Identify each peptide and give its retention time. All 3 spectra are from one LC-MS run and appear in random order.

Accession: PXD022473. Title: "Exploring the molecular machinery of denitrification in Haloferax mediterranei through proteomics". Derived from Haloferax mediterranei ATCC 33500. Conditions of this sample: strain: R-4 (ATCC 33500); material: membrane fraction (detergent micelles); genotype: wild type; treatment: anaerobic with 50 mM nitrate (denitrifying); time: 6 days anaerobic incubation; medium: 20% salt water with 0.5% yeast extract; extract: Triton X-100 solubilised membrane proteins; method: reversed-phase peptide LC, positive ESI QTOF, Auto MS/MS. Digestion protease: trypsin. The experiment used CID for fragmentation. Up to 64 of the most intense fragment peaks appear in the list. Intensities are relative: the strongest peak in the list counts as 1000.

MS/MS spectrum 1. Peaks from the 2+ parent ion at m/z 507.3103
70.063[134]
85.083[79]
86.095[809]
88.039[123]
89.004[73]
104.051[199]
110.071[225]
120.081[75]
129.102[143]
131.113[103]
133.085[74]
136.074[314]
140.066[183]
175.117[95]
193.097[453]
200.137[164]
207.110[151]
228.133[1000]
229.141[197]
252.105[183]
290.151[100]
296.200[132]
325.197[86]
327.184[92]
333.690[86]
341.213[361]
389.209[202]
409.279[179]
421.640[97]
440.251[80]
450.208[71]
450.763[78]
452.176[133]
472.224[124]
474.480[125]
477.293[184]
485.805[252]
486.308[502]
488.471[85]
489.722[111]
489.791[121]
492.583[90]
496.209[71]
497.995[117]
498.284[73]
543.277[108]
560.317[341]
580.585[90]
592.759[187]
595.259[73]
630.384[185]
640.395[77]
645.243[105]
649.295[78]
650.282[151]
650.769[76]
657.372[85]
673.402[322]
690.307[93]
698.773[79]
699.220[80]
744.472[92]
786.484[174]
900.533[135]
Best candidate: LNIIK(carb)VDR
ID confidence: 90%
Could also be: nothing close
Fragment ions:
b2 228.133
L/I immonium 86.095
b3 341.213
y4 560.317
y5 673.402
y3 389.209
y6 786.484
a2 200.137
y7 900.533
D immonium 88.039
y2 290.151
y1 175.117
y7(2+) 450.763
RT (min): 51.8

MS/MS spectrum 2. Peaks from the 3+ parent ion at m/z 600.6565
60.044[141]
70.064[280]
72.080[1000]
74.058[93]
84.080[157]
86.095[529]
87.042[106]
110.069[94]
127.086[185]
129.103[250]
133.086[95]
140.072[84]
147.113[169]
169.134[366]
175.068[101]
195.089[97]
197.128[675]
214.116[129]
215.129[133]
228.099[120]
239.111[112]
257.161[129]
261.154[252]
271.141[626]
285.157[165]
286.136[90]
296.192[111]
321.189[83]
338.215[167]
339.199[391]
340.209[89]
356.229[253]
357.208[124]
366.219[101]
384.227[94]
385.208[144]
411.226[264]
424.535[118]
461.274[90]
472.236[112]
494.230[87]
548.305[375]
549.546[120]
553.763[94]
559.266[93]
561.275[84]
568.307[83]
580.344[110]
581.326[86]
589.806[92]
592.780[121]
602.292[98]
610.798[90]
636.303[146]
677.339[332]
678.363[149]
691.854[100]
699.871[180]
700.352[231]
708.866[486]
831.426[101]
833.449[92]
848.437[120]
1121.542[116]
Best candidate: VNGIPVVDGTK(carb)ESSLNK
ID confidence: 90%
Could also be: nothing close
Fragment ions:
V immonium 72.080
int(PV) 197.128
b3 271.141
L/I immonium 86.095
y13(2+) 708.866
y5 548.305
int(PV-CO) 169.134
y6 677.339
P immonium 70.064
int(PVVD) 411.226
y3-H2O 356.229
y2 261.154
y1-H2O 129.103
y13-NH3(2+) 700.352
y13-H2O(2+) 699.871
y1 147.113
int(NGI) 285.157
K-NH3 immonium 84.080
S immonium 60.044
b2 214.116
y3-NH3 357.208
y7 848.437
y10 1121.542
b6 580.344
y7-NH3 831.426
b4-H2O 366.219
y11-NH3(2+) 602.292
b4 384.227
b9-H2O 833.449
y4 461.274
y11(2+) 610.798
y10(2+) 561.275
RT (min): 57.0

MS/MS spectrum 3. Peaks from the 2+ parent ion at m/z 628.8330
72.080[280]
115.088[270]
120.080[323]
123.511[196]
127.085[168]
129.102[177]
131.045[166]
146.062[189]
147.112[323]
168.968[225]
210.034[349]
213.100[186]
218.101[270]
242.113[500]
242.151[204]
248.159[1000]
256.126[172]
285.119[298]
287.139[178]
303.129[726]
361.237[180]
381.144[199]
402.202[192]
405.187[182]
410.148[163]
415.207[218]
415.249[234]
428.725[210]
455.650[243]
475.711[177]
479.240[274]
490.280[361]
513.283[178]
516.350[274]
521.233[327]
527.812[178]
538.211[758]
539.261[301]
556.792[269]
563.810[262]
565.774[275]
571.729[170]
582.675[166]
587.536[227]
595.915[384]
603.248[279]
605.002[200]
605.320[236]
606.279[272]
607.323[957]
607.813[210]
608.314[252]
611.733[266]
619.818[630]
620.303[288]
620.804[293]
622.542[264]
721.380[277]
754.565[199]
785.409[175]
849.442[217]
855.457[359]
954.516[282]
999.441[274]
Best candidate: (carb)-STAVHLDEITK
ID confidence: 90%
Could also be: nothing close
Fragment ions:
y2 248.159
b3 303.129
prec-H2O(2+) 619.818
y4 490.280
y7 855.457
y1 147.112
b5 539.261
b3-H2O 285.119
prec-NH3(2+) 13C 620.804
prec-NH3(2+) 620.303
y8 954.516
V immonium 72.080
y10(2+) 563.810
y5 605.320
b4 402.202
y9(2+) 513.283
y1-H2O 129.102
b1 131.045
RT (min): 48.4